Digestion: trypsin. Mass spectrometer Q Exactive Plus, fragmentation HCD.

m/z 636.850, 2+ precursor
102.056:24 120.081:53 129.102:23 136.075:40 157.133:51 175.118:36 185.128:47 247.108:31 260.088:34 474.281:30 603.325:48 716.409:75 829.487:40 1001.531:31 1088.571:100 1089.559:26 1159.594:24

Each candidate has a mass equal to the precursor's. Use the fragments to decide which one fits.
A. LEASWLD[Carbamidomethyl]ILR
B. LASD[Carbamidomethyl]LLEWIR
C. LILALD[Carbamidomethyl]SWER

Candidate B: LASD[Carbamidomethyl]LLEWIR.

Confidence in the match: very likely
Peaks accounted for: 102.056 is imm(E), 157.133 is a2+, 175.118 is y1+, 185.128 is b2+, 260.088 is int SD[Carbamidomethyl], 474.281 is y3+, 603.325 is y4+, 716.409 is y5+, 829.487 is y6+, 1001.531 is y7+, 1088.571 is y8+, 1159.594 is y9+